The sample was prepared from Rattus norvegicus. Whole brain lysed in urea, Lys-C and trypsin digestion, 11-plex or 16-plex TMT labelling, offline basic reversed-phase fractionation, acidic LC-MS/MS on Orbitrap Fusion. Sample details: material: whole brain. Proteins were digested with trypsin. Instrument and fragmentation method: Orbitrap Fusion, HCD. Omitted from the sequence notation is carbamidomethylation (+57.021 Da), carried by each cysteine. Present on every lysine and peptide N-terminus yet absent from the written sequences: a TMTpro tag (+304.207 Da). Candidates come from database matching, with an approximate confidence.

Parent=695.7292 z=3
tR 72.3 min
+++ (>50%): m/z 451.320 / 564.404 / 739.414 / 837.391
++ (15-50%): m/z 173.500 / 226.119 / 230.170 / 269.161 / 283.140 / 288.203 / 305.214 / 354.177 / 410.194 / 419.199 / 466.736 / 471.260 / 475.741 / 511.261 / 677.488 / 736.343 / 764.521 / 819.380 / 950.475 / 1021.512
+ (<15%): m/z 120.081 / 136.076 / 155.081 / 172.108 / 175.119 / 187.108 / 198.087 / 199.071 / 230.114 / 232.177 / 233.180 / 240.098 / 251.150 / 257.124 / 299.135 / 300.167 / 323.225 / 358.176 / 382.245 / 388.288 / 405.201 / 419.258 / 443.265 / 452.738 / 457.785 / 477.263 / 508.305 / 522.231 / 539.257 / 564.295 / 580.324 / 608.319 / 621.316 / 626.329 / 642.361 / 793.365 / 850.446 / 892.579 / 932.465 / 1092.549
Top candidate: GDSGDTLAATQSLLK
Estimated probability: 99%
Precursor error: +2.3 ppm | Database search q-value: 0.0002 | Protein: Spectrin alpha chain, erythrocytic 1 (Spta1, D4A678) | Taxon: Rattus norvegicus | Stretches of unproven order: G1-D2
Annotation: 305.214 whole tag, 451.320 y1+, 477.263 b2+, 564.295 b3+, 564.404 y2+, 621.316 b4+, 677.488 y3+, 736.343 b5+, 764.521 y4+, 819.380 b6-H2O+, 837.391 b6+, 892.579 y5+, 932.465 b7-H2O+, 950.475 b7+, 1021.512 b8+, 1092.549 b9+